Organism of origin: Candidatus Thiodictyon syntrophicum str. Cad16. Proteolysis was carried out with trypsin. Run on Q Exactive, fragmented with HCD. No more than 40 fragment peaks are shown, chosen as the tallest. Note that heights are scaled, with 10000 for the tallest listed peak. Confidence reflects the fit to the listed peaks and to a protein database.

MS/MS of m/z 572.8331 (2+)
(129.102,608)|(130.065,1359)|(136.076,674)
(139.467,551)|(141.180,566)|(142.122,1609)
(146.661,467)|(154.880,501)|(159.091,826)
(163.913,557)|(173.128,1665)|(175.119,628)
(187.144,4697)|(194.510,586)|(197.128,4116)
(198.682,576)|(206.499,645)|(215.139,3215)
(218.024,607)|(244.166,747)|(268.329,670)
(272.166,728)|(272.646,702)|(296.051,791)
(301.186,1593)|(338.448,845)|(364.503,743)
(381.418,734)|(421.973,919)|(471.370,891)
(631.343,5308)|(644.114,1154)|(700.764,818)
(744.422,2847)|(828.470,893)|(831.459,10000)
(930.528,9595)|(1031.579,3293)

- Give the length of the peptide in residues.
  11 amino acid residues.

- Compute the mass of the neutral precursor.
  Using (m/z − 1.00728) × 2, the mass is 1143.652 Da.

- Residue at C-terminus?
  K, that is, lysine.

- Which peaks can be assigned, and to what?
  244.166 = y2, 301.186 = y3, 631.343 = y6, 744.422 = y7, 831.459 = y8, 930.528 = y9, 1031.579 = y10, 215.139 = b2, 129.102 = y1-H2O, 197.128 = b2-H2O, 187.144 = a2

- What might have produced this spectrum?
  1. ITVSITQTGPK (99%)